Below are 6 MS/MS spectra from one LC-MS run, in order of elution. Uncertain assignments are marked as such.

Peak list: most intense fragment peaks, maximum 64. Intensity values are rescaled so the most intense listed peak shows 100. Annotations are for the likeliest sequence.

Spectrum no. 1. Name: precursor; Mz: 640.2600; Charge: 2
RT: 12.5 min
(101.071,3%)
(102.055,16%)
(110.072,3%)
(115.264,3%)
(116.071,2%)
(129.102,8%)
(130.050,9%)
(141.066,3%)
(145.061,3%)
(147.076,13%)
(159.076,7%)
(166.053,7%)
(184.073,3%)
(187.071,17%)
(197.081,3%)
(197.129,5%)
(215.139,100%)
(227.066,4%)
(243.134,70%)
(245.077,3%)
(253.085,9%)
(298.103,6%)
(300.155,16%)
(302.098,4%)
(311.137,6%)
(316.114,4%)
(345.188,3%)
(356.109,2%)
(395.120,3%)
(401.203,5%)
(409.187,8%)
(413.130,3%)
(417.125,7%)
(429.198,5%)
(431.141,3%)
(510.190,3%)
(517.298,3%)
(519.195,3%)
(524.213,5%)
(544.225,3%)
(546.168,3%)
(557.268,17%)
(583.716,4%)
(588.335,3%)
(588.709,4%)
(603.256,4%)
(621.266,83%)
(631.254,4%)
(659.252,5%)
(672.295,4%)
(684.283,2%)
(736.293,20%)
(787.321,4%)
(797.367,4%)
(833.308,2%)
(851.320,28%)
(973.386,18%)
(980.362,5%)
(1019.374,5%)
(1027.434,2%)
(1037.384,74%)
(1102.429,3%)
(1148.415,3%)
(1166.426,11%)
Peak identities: 166.053 = y1; 253.085 = y2; 409.187 = y3; 524.213 = y4; 621.266 = y5; 311.137 = y5(2+); 736.293 = y6; 851.320 = y7; 980.362 = y8; 1037.384 = y9; 519.195 = y9(2+); 1166.426 = y10; 583.716 = y10(2+); 243.134 = b2; 300.155 = b3; 429.198 = b4; 544.225 = b5; 659.252 = b6; 1027.434 = b9; 345.188 = y3-CH4SO; 557.268 = y5-CH4SO; 603.256 = y5-H2O; 672.295 = y6-CH4SO; 787.321 = y7-CH4SO; 833.308 = y7-H2O; 973.386 = y9-CH4SO; 1019.374 = y9-H2O; 510.190 = y9-H2O(2+); 1102.429 = y10-CH4SO; 1148.415 = y10-H2O; 215.139 = a2; 401.203 = a4; 631.254 = prec-H2O(2+); 159.076 = internal-EG-CO; 187.071 = internal-EG; 227.066 = internal-ED-H2O; 245.077 = internal-ED; 298.103 = internal-EGE-H2O; 302.098 = internal-GED; 316.114 = internal-EGE; 417.125 = internal-GEDD; 431.141 = internal-EGED; 102.055 = E immonium
Candidate: LEGEDDPDRSM[+15.9949] - very high
Intensity explained: 88%

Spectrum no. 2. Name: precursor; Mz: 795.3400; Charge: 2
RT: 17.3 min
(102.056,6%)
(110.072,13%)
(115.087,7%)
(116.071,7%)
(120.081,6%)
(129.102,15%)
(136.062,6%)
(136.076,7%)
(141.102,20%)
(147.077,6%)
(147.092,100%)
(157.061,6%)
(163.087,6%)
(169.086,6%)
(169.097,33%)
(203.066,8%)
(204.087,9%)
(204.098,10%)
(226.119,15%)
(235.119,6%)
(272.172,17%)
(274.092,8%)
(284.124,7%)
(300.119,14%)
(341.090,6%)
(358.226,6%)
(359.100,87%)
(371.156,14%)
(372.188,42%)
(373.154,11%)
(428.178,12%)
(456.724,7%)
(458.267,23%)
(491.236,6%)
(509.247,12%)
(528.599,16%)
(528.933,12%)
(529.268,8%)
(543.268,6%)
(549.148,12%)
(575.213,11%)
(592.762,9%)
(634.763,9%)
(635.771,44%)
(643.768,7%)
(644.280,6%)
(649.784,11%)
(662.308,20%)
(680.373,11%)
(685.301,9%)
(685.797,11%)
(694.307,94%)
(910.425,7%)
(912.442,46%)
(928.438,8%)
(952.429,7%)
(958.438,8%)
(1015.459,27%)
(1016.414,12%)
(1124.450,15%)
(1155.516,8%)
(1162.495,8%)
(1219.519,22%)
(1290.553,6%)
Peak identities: 204.098 = y2; 372.188 = y4; 509.247 = y5; 958.438 = y9; 1015.459 = y10; 1162.495 = y11; 1219.519 = y12; 1290.553 = y13; 694.307 = y14(2+); 203.066 = b2; 300.119 = b3; 371.156 = b4; 428.178 = b5; 575.213 = b6; 1155.516 = y12-CH4SO; 662.308 = y14-CH4SO(2+); 685.301 = y14-H2O(2+); 685.797 = y14-NH3(2+); 226.119 = internal-PAG; 284.124 = internal-DPA; 373.154 = internal-PAGM[+15.9949]; 110.072 = H immonium; 136.076 = Y immonium
Candidate: SDPAGM[+15.9949]GGTYQHPANA - very high
Intensity explained: 38%

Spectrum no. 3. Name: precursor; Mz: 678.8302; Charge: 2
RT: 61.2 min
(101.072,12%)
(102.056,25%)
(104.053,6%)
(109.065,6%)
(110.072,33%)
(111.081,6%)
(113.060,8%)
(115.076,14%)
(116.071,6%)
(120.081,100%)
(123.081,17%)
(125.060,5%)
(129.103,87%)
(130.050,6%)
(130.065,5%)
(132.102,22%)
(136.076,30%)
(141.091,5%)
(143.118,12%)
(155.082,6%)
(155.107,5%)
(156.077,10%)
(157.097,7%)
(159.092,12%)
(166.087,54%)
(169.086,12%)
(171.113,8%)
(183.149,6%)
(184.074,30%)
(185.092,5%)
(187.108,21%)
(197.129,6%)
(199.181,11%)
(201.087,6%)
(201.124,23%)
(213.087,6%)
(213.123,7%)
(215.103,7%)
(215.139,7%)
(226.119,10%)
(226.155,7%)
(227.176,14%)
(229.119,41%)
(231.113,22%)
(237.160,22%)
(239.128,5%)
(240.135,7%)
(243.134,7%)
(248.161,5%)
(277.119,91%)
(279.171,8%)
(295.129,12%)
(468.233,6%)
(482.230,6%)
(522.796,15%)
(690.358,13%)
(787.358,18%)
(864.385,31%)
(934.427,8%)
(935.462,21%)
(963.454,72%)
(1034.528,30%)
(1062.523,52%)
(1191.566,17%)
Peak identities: 166.087 = y1; 295.129 = y2; 215.103 = b2; 864.385 = b8; 963.454 = b9; 482.230 = b9(2+); 1062.523 = b10; 1191.566 = b11; 277.119 = y2-H2O; 187.108 = a2; 935.462 = a9; 1034.528 = a10; 129.103 = internal-GV-CO; 157.097 = internal-GV; 201.124 = internal-VE-CO; 229.119 = internal-VE; 102.056 = E immonium; 120.081 = F immonium; 136.076 = Y immonium
Candidate: DVYRDGTGVVEF - high
Intensity explained: 61%

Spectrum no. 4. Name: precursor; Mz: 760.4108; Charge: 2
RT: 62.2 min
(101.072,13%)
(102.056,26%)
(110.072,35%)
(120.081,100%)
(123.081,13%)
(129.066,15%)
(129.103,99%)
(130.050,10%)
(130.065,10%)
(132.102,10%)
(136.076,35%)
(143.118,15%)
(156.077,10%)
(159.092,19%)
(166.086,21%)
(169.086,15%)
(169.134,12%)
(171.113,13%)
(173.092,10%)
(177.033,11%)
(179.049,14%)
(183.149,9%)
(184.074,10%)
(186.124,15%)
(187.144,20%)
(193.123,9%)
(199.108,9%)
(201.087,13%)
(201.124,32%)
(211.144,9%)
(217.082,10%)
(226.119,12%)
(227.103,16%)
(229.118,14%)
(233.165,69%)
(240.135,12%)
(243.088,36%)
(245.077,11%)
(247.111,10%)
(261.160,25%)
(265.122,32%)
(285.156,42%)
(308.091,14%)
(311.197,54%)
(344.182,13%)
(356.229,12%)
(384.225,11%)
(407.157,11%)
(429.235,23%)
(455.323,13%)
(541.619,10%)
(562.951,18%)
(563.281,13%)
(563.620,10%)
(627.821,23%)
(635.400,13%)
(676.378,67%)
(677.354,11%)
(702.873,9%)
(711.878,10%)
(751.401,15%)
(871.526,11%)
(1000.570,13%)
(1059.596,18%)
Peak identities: 635.400 = y5; 871.526 = y7; 1000.570 = y8; 407.157 = b3; 702.873 = b11(2+); 102.056 = a1; 751.401 = prec-H2O(2+); 110.072 = H immonium; 136.076 = Y immonium
Candidate: ENYIEHVLLHRP - high
Intensity explained: 13%

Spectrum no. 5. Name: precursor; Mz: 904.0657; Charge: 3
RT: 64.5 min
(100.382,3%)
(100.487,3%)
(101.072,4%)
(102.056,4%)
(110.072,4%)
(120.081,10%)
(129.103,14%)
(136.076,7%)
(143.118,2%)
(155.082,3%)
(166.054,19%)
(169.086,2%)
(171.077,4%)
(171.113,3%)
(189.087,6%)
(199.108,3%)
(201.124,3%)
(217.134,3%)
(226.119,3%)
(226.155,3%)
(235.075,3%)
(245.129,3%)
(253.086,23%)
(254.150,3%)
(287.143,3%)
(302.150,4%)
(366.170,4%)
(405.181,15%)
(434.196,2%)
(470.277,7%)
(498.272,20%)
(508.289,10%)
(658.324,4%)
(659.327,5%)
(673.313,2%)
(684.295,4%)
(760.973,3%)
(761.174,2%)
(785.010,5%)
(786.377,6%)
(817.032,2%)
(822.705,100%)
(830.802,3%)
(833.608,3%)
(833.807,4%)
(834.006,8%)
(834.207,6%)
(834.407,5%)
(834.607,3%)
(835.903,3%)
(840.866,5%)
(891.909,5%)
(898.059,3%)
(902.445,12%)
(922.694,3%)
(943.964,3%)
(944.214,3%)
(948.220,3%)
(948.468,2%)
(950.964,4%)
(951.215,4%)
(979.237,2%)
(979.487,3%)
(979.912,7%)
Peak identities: 508.289 = y4; 786.377 = y6; 891.909 = y15(2+); 822.705 = y21(3+); 684.295 = b6; 102.056 = a1; 898.059 = prec-H2O(3+); 136.076 = Y immonium
Candidate: EDPRDAEDAVYGRDGYDYDGYRL - low

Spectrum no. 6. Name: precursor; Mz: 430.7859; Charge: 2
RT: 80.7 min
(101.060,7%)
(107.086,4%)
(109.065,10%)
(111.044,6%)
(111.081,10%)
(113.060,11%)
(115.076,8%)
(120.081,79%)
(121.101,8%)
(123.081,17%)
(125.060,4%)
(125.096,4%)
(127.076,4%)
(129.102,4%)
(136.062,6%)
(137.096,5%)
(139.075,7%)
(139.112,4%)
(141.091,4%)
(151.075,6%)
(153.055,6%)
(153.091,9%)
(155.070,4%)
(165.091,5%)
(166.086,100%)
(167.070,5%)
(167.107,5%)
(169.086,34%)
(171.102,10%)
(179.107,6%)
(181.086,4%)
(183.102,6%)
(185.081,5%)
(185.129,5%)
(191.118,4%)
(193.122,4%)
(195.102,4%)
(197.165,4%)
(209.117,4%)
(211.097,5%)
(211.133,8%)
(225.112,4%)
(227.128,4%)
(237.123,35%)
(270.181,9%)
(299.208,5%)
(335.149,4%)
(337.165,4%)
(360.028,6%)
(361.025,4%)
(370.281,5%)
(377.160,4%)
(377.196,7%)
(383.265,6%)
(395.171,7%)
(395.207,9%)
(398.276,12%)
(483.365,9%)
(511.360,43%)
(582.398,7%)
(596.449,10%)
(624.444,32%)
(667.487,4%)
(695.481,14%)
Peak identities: 166.086 = y1; 237.123 = y2; 299.208 = b3; 398.276 = b4; 511.360 = b5; 624.444 = b6; 695.481 = b7; 370.281 = a4; 483.365 = a5; 596.449 = a6; 667.487 = a7; 185.129 = internal-IA; 270.181 = internal-GLV; 383.265 = internal-GLVL; 120.081 = F immonium
Candidate: KGLVLIAF - very high
Intensity explained: 53%

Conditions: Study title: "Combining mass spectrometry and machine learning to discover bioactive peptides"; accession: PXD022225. Species: Mus musculus. Heat-stabilized tissue extracted with 0.5% acetic acid or 6 M urea, 10 kDa MWCO filtration, C8 StageTips, no reduction/alkylation; nano-LC C18 160 min gradient on Q Exactive/QE HF, top6 HCD DDA. Sample details: material: brain; strain: C57BL/KS; genotype: Lepr db/+; health: lean control; time: age 15 weeks. The peptides went into the measurement without being digested by a protease. Note that fragmentation was by HCD.